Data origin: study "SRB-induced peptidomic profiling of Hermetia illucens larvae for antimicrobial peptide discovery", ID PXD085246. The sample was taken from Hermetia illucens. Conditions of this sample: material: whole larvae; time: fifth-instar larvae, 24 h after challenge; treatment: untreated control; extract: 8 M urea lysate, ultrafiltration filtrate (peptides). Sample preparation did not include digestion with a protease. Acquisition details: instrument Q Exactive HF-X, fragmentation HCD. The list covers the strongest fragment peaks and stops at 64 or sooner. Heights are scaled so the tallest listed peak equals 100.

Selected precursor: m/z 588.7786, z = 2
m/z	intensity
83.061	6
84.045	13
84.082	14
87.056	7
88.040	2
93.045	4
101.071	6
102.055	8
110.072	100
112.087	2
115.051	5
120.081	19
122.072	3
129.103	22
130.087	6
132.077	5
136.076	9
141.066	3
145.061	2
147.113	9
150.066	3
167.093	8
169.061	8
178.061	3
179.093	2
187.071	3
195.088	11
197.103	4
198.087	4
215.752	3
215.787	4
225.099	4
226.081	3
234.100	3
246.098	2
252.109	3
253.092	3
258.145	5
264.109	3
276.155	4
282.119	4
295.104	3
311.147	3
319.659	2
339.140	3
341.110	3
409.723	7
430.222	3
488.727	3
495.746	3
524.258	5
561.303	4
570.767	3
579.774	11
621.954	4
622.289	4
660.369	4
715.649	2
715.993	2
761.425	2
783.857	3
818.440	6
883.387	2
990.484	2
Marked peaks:
147.113,y1
276.155,y2
561.303,y4
660.369,y5
761.425,y6
818.440,y7
409.723,y7++
990.484,y9
495.746,y9++
524.258,y10++
187.071,b2
129.103,y1-H2O
130.087,y1-NH3
258.145,y2-H2O
169.061,b2-H2O
226.081,b3-H2O
341.110,b4-H2O
883.387,b9-H2O
102.055,a1
579.774,p-H2O++
84.045,imm. E-H2O
84.082,imm. K-NH3
88.040,imm. D
112.087,imm. R-NH3
Suggested sequence: EGGDGTVREEK
Certainty: 0.99
Runners-up: nothing close
Theoretical neutral mass: 1175.5418 Da
Mass error: +0.7 ppm
Share of listed intensity explained: 36%
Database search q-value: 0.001
Protein's organism: Hermetia illucens